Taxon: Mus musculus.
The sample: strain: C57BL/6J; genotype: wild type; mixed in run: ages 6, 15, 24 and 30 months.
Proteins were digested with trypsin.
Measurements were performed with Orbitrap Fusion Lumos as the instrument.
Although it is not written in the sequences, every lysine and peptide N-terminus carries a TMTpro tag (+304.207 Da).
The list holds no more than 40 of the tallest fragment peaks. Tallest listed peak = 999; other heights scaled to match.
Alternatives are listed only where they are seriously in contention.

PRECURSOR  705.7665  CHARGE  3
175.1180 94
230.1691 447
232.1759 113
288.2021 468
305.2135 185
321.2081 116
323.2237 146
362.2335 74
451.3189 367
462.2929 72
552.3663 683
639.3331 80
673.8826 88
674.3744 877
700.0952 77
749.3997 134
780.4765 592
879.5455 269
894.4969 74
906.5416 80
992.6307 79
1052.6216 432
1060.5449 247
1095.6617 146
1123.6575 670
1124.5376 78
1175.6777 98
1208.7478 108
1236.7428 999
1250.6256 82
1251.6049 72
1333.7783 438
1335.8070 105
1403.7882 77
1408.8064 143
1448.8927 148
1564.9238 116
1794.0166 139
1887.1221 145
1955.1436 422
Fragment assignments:
mz,ion
305.21,whole tag
362.23,b1
451.32,y1
462.29,b3++
552.37,y2
700.10,prec-NH3+++
780.48,y4
879.55,y5
992.63,y6
1052.62,b4
1095.66,a5
1123.66,b5
1175.68,y8-NH3
1208.75,a6
1236.74,b6
1335.81,b7
1448.89,b8
Assignment: GKEEALVLDTK
Reliability: 0.99
Modified residues: only the fixed ones
Theoretical neutral mass: 2114.2769 Da
Explained intensity: 52%
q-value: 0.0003
Protein: Protein unc-45 homolog B (Unc45b, Q8CGY6)
Neutral mass: 2114.278 Da
Order taken from the database: K2-E3